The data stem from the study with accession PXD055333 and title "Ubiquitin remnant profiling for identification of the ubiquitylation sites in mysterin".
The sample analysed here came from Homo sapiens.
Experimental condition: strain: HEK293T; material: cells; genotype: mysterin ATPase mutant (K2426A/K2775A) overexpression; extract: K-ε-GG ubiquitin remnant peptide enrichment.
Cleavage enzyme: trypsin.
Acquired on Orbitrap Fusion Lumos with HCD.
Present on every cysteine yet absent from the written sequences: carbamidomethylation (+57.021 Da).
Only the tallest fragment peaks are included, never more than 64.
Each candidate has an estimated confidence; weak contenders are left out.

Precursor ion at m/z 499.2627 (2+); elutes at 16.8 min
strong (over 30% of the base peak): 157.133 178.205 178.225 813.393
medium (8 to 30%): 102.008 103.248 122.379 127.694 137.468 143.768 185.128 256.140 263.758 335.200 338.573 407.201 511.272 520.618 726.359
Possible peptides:
  ALSSQHQAR - 0.90
Modified residues: none
Formula: C40H68N16O14
Error: +0.8 ppm
Order not shown by the fragments: A1-L2, S4-Q5, H6-R9
Peak annotations: y7 = 813.393, a2 = 157.133, y4 = 511.272, y7++ = 407.201, y6 = 726.359, y4++ = 256.140, b2 = 185.128